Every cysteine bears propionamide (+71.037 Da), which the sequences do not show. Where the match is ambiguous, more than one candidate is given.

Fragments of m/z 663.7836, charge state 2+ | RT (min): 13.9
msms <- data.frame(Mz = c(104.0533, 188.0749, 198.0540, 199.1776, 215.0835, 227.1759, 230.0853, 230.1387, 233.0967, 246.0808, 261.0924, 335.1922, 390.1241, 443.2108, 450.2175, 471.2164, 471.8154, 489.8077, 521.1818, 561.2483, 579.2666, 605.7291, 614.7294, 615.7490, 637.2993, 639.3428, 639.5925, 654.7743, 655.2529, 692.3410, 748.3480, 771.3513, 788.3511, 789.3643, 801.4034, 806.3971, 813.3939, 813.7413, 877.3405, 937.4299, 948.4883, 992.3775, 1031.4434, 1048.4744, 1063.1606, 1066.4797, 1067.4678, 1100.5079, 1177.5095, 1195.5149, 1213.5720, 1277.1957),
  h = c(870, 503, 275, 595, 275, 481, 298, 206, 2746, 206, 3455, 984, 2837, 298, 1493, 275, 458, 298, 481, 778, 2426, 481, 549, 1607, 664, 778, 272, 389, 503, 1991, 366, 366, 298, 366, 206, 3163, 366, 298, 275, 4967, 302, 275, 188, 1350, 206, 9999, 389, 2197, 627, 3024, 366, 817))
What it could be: {"MEEMNLEDSTK": "99%"}
Chemical formula: C52H87N13O23S2 | Theoretical neutral mass: 1325.5479 Da | Mass error: +3.6 ppm | Matched intensity: 69% | Cleavages seen: 8 of 10 | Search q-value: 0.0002 | Neutral mass: 1325.553 Da
What each peak is: imm(M) at 104.0533, a2 at 233.0967, b2 at 261.0924, y3 at 335.1922, y4 at 450.2175, b4 at 521.1818, y5-H2O at 561.2483, y5 at 579.2666, precursor-H2O^2 at 654.7743, y6 at 692.3410, y7-NH3 at 789.3643, y7 at 806.3971, b7 at 877.3405, y8 at 937.4299, b8 at 992.3775, y9-H2O at 1048.4744, y9 at 1066.4797, y10-H2O at 1177.5095, y10 at 1195.5149

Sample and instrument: The sample was prepared from Dicentrarchus labrax. The study tests how high pressure processing (600 MPa, 25 °C, 5 min) affects the quality and shelf life of European sea bass fillets stored at 2 °C, compared with unprocessed control fillets. Label-free SWATH-MS proteomics was run on pooled myofibrillar and sarcoplasmic protein extracts from control and processed fillets after short-term and long-term storage. Cleavage enzyme: trypsin. Measurements were performed with TripleTOF 5600 as the instrument.